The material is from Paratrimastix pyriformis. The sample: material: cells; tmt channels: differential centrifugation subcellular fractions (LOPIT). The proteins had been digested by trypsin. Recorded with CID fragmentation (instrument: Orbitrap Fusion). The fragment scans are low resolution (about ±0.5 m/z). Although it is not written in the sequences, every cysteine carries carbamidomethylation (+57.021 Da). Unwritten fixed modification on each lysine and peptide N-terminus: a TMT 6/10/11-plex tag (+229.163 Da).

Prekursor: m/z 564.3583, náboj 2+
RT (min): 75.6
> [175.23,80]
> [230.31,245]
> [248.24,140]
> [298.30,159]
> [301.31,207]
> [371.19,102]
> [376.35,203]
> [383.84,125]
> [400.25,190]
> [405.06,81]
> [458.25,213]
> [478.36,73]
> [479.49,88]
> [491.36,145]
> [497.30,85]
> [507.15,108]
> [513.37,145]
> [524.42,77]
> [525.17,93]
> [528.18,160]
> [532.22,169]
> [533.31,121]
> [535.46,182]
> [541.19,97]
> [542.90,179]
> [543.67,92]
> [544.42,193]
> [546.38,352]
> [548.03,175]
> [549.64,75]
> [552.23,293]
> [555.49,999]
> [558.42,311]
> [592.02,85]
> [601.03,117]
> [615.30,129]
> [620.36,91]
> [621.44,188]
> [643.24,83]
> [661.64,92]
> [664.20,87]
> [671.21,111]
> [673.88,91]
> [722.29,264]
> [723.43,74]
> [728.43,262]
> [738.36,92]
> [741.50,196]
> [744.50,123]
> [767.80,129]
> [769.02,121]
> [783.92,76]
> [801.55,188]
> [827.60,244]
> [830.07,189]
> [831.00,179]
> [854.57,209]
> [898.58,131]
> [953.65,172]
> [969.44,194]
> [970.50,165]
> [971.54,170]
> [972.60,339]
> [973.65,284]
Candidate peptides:
  AVIGNGIVR 99%
Modified residues: only the fixed ones
Elemental formula: C47[13C]4H91N14[15N]O13
Precursor mass error: -0.4 ppm
Share of listed intensity explained: 29%
Backbone bonds with an ion: 7 of 8
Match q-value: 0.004
Organism: Paratrimastix pyriformis
Measured neutral mass: 1126.702 Da
Order taken from the database: N5-G6
Annotated peaks:
> [175.23,80] "y1"
> [230.31,245] "?"
> [248.24,140] "?"
> [298.30,159] "?"
> [301.31,207] "b1"
> [371.19,102] "?"
> [376.35,203] "?"
> [383.84,125] "?"
> [400.25,190] "b2"
> [405.06,81] "?"
> [458.25,213] "?"
> [478.36,73] "?"
> [479.49,88] "?"
> [491.36,145] "?"
> [497.30,85] "?"
> [507.15,108] "?"
> [513.37,145] "b3"
> [524.42,77] "?"
> [525.17,93] "?"
> [528.18,160] "?"
> [532.22,169] "?"
> [533.31,121] "?"
> [535.46,182] "?"
> [541.19,97] "?"
> [542.90,179] "?"
> [543.67,92] "?"
> [544.42,193] "?"
> [546.38,352] "?"
> [548.03,175] "?"
> [549.64,75] "?"
> [552.23,293] "?"
> [555.49,999] "p-H2O++"
> [558.42,311] "y5"
> [592.02,85] "?"
> [601.03,117] "?"
> [615.30,129] "y6"
> [620.36,91] "?"
> [621.44,188] "?"
> [643.24,83] "?"
> [661.64,92] "?"
> [664.20,87] "?"
> [671.21,111] "?"
> [673.88,91] "?"
> [722.29,264] "?"
> [723.43,74] "?"
> [728.43,262] "y7"
> [738.36,92] "?"
> [741.50,196] "b6"
> [744.50,123] "?"
> [767.80,129] "?"
> [769.02,121] "?"
> [783.92,76] "?"
> [801.55,188] "?"
> [827.60,244] "y8"
> [830.07,189] "?"
> [831.00,179] "?"
> [854.57,209] "b7"
> [898.58,131] "?"
> [953.65,172] "b8"
> [969.44,194] "?"
> [970.50,165] "?"
> [971.54,170] "?"
> [972.60,339] "?"
> [973.65,284] "?"